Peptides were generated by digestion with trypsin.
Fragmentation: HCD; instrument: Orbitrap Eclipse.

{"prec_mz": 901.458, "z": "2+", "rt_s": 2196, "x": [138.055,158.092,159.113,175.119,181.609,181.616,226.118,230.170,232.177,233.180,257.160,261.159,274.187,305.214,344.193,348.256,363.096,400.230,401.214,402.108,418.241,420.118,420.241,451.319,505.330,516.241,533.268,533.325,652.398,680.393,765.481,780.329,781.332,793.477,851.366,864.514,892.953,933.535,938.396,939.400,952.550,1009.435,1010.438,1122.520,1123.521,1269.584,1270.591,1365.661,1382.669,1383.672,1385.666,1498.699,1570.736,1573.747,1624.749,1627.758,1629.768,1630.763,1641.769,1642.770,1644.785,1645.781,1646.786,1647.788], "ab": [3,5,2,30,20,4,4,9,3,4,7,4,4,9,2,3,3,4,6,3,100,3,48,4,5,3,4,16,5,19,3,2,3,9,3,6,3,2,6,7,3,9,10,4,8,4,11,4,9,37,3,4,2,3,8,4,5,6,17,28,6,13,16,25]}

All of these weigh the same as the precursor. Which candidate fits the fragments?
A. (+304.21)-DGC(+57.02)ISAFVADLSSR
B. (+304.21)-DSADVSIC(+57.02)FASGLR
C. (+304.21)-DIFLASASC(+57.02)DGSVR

C

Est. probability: 99%
Annotated peaks: 418.24 (y4), 420.24 (b1), 175.12 (y1), 680.39 (b3), 533.33 (b2), 1010.44 (y10 isotope), 793.48 (b4), 1009.44 (y10), 1382.67 (y13), 305.21 (tag ion), 257.16 (y2-NH3), 401.21 (y4-NH3), 864.51 (b5), 938.40 (y9), 505.33 (a2), 158.09 (y1-NH3), 652.40 (a3), 400.23 (y4-H2O), 261.16 (internal IF), 1269.58 (y12), 1122.52 (y11), 533.27 (y5), 274.19 (y2), 851.37 (y8), 363.10 (internal SC(+57.02)D), 765.48 (a4), 516.24 (y5-NH3), 420.12 (internal SC(+57.02)DG), 933.54 (b6-H2O), 344.19 (y3-NH3), 780.33 (y7)